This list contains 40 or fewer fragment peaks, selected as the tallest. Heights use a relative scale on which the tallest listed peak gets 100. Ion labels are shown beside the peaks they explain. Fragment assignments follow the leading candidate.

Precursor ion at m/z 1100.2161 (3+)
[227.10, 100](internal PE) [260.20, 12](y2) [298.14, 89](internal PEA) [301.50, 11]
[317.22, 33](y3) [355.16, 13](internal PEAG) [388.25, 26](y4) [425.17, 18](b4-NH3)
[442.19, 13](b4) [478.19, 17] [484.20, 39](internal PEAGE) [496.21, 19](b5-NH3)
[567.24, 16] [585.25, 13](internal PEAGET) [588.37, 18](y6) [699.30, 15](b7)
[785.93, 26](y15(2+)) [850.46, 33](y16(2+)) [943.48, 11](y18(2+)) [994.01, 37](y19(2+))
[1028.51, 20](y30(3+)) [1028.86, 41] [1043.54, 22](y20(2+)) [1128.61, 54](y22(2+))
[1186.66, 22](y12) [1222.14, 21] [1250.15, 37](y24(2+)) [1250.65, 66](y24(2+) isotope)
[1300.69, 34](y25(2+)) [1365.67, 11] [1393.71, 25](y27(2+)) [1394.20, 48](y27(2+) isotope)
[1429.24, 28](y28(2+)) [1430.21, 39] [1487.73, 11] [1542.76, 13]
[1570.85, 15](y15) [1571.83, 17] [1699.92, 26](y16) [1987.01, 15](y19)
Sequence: TNPEAGETGWGLVTADEPMRPGTTLESLAGLK 90%
Molecular formula: C142H228N38O50S | Share of listed intensity explained: 82% | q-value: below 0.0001 | Measured neutral mass: 3297.626 Da | Order taken from the database: T1-N2, P3-E4, G6-E7, G9-W10, G11-L12, A15-D16, P18-R20, P21-E26, S27-L28, L31-K32

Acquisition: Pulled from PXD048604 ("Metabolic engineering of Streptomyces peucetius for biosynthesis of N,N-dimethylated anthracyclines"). Species of origin: Streptomyces peucetius subsp. caesius. Digestion was done with trypsin. Acquisition: HCD on Q Exactive HF.